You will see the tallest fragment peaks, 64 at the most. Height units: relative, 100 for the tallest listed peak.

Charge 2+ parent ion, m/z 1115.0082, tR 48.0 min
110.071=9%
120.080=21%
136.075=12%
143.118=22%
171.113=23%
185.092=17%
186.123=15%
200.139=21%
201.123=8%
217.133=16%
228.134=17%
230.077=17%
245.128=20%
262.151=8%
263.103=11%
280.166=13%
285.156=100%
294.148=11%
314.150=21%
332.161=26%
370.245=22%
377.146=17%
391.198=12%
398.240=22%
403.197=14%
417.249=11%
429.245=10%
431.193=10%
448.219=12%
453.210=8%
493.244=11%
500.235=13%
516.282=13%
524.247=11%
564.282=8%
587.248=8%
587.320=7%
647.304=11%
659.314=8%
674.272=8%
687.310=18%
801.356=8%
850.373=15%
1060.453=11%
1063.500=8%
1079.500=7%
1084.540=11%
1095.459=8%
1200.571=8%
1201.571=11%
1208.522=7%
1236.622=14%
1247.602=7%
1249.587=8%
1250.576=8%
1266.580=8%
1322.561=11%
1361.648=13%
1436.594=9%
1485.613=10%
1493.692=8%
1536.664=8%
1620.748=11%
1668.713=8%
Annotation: 171.113 is b2, 285.156 is b3, 398.240 is b4, 1084.540 is b10, 1247.602 is b11, 1361.648 is b12, 1620.748 is b14, 143.118 is a2, 370.245 is a4, 377.146 is int(FDN), 391.198 is int(NLY), 453.210 is int(SDIH), 110.071 is imm(H), 120.080 is imm(F), 136.075 is imm(Y)
Likeliest peptide: GLNLYASDIHYNMQFDNVD
Est. probability: 75%

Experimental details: Organism of origin: Prevotella intermedia ATCC 25611 = DSM 20706. Sample details: strain: ATCC 25611. The digesting enzyme was trypsin. Tandem mass spectra were obtained on Orbitrap Fusion Lumos.